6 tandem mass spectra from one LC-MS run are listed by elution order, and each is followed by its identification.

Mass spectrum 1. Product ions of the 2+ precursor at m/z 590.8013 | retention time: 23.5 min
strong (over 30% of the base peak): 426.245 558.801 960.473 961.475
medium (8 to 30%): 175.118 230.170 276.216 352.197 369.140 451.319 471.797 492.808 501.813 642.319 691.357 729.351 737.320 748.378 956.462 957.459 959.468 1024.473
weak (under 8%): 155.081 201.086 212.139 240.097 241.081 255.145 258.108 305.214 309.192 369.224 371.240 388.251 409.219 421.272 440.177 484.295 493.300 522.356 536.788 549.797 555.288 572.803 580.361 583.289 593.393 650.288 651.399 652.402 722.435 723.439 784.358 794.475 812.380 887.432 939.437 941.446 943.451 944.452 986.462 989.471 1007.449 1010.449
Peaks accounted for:
y1 +R: 175.118
y3 +PP: 369.224
y4 +G: 426.245
y5 +E: 555.288
y6 +S: 642.319
y7 +S: 729.351
b5: 812.380
y2-17: 255.145
y3-17: 352.197
y4-17: 409.219
b4-64: 691.357
b5-64: 748.378
precursor-64^2: 558.801
intact tag: 305.214
Peptide: (tmtpro)-M(ox)SSEGPPR 90%
Calculated monoisotopic mass: 1179.5879 Da | Precursor error: +0.2 ppm | Source protein: Ataxin-2 (Atxn2, O70305) | Position in protein: 584-591 | Order not shown by the fragments: none

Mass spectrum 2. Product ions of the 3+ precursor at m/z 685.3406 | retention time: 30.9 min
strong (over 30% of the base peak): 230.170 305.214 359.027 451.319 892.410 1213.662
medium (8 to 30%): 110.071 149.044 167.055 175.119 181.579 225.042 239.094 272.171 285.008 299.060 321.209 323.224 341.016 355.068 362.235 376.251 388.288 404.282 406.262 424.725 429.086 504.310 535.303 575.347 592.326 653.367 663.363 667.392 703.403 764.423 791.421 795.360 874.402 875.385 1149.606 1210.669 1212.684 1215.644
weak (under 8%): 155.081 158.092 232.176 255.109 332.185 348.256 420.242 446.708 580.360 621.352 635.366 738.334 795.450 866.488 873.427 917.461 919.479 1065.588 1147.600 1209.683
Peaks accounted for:
y1 +R: 175.119
y7: 738.334
y8 +G: 795.360
y9 +P: 892.410
y9^2: 446.708
b1 +(tmtpro)-T: 406.262
b2 +E: 535.303
b3 +G: 592.326
b4 +A: 663.363
b5 +Q: 791.421
y1-17: 158.092
y9-18: 874.402
y9-17: 875.385
b7-18: 917.461
a4: 635.366
intact tag: 305.214
Peptide: (tmtpro)-TEGAQGSQVPGSSSNSTR 99%
Calculated monoisotopic mass: 2052.9997 Da | Precursor error: +0.1 ppm | Source protein: Inactive tyrosine-protein kinase PEAK1 (Peak1, Q69Z38) | Position in protein: 742-759 | Order not shown by the fragments: G6-V9, S12-T17

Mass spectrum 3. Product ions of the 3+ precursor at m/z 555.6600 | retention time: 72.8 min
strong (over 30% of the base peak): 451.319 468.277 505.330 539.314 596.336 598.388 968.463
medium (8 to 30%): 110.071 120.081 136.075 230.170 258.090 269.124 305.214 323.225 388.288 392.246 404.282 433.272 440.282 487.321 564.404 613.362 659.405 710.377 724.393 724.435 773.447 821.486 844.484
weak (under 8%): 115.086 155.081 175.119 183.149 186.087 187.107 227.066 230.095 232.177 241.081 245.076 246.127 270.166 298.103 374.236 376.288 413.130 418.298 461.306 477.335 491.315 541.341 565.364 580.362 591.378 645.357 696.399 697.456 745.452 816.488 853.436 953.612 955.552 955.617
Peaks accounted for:
y1 +K(tmtpro): 451.319
y2 +L: 564.404
y3 +C(cam): 724.435
y4 +P: 821.486
b1 +(tmtpro)-S: 392.246
b2 +L: 505.330
b4 +PG: 659.405
b5 +N: 773.447
b6 +A: 844.484
b2-18: 487.321
a2: 477.335
a5: 745.452
a6: 816.488
internal PGN: 269.124
intact tag: 305.214
Peptide: (tmtpro)-SLPGNAPC(cam)LK(tmtpro) 99%
Calculated monoisotopic mass: 1663.9577 Da | Precursor error: +0.3 ppm | Source protein: AMP deaminase 2 (Ampd2, Q9DBT5) | Position in protein: 45-54 | Order not shown by the fragments: P3-G4
Probable second peptide in the scan: (tmtpro)-YAGQEDVFK(tmtpro), charge 3, m/z 555.64; its peaks: b2 539.314, b3 596.336, y2 598.388, y3 697.456, b4 724.393, b5 853.436, b6 968.463

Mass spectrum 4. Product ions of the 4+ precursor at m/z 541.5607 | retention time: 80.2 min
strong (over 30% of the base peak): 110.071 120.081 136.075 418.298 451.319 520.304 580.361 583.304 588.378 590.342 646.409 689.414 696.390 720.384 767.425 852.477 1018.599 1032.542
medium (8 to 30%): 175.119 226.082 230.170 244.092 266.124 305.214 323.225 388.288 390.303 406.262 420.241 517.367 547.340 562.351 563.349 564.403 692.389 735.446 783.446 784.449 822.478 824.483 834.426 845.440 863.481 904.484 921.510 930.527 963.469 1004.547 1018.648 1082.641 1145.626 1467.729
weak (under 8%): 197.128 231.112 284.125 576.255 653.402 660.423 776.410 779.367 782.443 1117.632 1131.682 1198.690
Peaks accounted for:
y1 +K(tmtpro): 451.319
y2 +H: 588.378
y3 +F: 735.446
y4 +S: 822.478
y6 +PV: 1018.599
y7 +I: 1131.682
b1 +(tmtpro)-D: 420.241
b2 +Y: 583.304
b3 +L: 696.390
b4 +A: 767.425
b5 +H: 904.484
b6 +Q: 1032.542
b7 +I: 1145.626
a6: 1004.547
a7: 1117.632
internal PV: 197.128
internal HQ: 266.124
immonium H: 110.071
immonium F: 120.081
immonium Y: 136.075
intact tag: 305.214
Peptide: (tmtpro)-DYLAHQIPVSFHK(tmtpro) 99%
Calculated monoisotopic mass: 2162.2134 Da | Precursor error: +0.2 ppm | Source protein: Beta-1,3-glucosyltransferase (B3glct, Q8BHT6) | Position in protein: 443-455 | Order not shown by the fragments: P8-V9

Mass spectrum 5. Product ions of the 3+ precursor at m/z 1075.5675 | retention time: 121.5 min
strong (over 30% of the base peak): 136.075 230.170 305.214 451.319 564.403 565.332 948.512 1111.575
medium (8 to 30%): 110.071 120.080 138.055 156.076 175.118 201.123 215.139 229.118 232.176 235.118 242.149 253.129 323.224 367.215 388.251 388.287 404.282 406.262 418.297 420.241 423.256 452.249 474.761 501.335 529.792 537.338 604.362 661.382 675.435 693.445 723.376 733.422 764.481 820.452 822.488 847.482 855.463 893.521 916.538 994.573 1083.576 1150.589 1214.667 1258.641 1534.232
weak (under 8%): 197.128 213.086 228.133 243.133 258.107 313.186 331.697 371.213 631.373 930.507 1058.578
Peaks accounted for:
y1 +K(tmtpro): 451.319
y2 +L: 564.403
y3 +E: 693.445
y4 +E: 822.488
y5 +A: 893.521
y6 +T: 994.573
b1 +(tmtpro)-M(ox): 452.249
b2 +I: 565.332
b4 +PA: 733.422
b5 +S: 820.452
b6 +Q: 948.512
b7 +Y: 1111.575
b8 +F: 1258.641
y3-18: 675.435
b2-64: 501.335
b6-18: 930.507
a2: 537.338
a7: 1083.576
internal LT-18: 197.128
internal VE-28: 201.123
internal LT: 215.139
internal VE: 229.118
internal EL: 243.133
internal AGE: 258.107
immonium F: 120.080
immonium Y: 136.075
intact tag: 305.214
Peptide: (tmtpro)-M(ox)IPASQYFSAGETSVVELTAEELK(tmtpro) 99%
Calculated monoisotopic mass: 3223.6819 Da | Precursor error: -0.4 ppm | Source protein: Mitochondrial 10-formyltetrahydrofolate dehydrogenase (Aldh1l2, Q8K009) | Position in protein: 320-343 | Order not shown by the fragments: P3-A4, S9-L18

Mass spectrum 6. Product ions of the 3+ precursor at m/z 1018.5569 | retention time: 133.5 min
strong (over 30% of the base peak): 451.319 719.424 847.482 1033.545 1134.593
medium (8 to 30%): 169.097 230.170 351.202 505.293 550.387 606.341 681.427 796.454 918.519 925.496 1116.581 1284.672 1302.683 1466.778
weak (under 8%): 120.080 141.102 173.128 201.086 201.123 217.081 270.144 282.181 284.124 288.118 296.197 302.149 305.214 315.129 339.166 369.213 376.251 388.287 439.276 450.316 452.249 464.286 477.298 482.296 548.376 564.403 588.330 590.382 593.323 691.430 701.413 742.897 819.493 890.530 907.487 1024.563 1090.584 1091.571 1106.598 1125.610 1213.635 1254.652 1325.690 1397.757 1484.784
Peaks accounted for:
y1 +K(tmtpro): 451.319
y2 +V: 550.387
y3 +M: 681.427
y4 +D: 796.454
y5 +E: 925.496
y6 +V: 1024.563
y7 +T: 1125.610
y8 +E: 1254.652
y9 +A: 1325.690
b1 +(tmtpro)-A: 376.251
b2 +E: 505.293
b3 +T: 606.341
b4 +I: 719.424
b5 +Q: 847.482
b6 +A: 918.519
b7 +D: 1033.545
b8 +T: 1134.593
b10 +PA: 1302.683
y5-18: 907.487
b3-18: 588.330
b4-18: 701.413
b8-18: 1116.581
b9-18: 1213.635
b10-18: 1284.672
b11-18: 1397.757
b12-18: 1484.784
a2: 477.298
a4: 691.430
a5: 819.493
a6: 890.530
a8: 1106.598
internal PA-28: 141.102
internal PA: 169.097
internal LS-28: 173.128
internal AE: 201.086
internal LS: 201.123
internal DT: 217.081
internal TPA: 270.144
internal PAL: 282.181
internal ADT: 288.118
internal QAD: 315.129
internal PALS: 369.213
internal PALSL: 482.296
intact tag: 305.214
Peptide: (tmtpro)-AETIQADTPALSLIAETVEDMVK(tmtpro) 99%
Calculated monoisotopic mass: 3052.6499 Da | Precursor error: -0.3 ppm | Source protein: Mediator of RNA polymerase II transcription subunit 1 (Med1, Q925J9) | Position in protein: 515-537 | Order not shown by the fragments: P9-A10, L11-I14

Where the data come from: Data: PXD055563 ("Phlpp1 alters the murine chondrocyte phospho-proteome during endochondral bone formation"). The sample comes from Mus musculus. Recorded for this sample: material: chondrocytes; extract: total protein (unenriched); fraction: 01. Digestion protease: trypsin. Instrument | Orbitrap Fusion Lumos.